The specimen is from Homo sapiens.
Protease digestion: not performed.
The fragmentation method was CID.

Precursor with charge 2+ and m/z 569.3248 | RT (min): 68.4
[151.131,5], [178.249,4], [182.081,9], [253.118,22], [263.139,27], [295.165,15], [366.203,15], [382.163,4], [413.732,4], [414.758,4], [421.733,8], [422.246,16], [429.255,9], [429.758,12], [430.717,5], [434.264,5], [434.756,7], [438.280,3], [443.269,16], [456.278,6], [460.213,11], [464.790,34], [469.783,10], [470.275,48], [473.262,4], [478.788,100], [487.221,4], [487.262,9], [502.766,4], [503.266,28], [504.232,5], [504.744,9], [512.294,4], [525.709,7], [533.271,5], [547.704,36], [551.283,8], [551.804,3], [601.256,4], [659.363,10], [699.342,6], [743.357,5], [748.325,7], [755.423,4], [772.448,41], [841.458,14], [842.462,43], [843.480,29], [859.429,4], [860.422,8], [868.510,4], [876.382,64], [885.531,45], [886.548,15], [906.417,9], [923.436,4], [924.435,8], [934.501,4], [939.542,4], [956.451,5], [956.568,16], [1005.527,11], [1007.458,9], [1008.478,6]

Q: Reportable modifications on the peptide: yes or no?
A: Modifications to report: none.

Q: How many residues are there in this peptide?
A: 9 residues.

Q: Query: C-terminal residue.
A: Y, tyrosine.

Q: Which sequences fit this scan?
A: QRNLFILAY
ID confidence: 0.99

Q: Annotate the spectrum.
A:
478.788 → b8++
470.275 → b8-NH3++
885.531 → b7
772.448 → b6
253.118 → y2
443.269 → b7++
956.568 → b8
366.203 → y3
469.783 → b8-H2O++
659.363 → b5
182.081 → y1
434.756 → b7-NH3++
434.264 → b7-H2O++
755.423 → b6-NH3
939.542 → b8-NH3
512.294 → b4
868.510 → b7-NH3

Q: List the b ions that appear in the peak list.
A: b4, b5, b6, b7 and b8.

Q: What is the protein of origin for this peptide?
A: Fatty acid CoA ligase Acsl3 (ACSL3, O95573), residues 405 to 413.

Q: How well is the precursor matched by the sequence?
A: Against the calculated m/z of 569.3244, the error is +0.7 ppm.

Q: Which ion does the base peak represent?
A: What appears at m/z 478.788 is b8++, namely the first 8 residues (QRNLFILA), charge 2+.